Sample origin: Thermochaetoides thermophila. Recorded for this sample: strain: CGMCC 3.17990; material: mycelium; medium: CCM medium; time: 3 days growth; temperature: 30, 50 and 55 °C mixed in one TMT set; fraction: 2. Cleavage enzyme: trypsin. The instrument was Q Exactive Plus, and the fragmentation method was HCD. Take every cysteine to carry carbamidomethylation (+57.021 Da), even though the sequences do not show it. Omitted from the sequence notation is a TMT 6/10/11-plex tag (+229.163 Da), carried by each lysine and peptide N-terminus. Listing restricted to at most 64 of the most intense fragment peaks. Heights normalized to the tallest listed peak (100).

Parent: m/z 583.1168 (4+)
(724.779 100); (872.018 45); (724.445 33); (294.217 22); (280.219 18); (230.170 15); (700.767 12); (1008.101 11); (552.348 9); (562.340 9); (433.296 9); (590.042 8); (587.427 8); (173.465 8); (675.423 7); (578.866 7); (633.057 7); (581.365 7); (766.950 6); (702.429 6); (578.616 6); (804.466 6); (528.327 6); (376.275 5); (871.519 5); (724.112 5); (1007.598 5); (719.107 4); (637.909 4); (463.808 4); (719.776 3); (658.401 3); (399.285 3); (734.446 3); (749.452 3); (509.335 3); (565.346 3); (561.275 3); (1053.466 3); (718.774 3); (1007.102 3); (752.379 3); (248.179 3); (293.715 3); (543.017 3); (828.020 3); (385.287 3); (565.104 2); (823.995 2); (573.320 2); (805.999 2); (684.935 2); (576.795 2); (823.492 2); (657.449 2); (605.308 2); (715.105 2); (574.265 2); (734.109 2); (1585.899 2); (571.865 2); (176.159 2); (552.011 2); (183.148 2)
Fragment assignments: 230.170 -> cleaved tag, 294.217 -> b1++, 376.275 -> y1, 399.285 -> b3++, 433.296 -> y2, 463.808 -> b4++, 509.335 -> b7+++, 528.327 -> b5++, 552.348 -> b8+++, 562.340 -> y3, 578.616 -> precursor-H2O++++, 578.866 -> precursor-NH3++++, 581.365 -> y6++, 587.427 -> b1, 590.042 -> b9+++, 633.057 -> b10+++, 637.909 -> y7++, 658.401 -> y4-NH3, 675.423 -> y4, 702.429 -> y8++, 766.950 -> y9++, 804.466 -> y5, 823.492 -> y10++, 823.995 -> y10++ 13C, 828.020 -> b8++, 872.018 -> y11++
Match: KPLEEIKELEGK 99%
Formula: C95[13C]16H189N19[15N]4O29
Precursor mass error: -2.5 ppm
Explained intensity: 44%
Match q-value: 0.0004
Protein: Reductase-like protein (CTHT_0041900, G0SAD6)
Location: 250-261
Protein's organism: Chaetomium thermophilum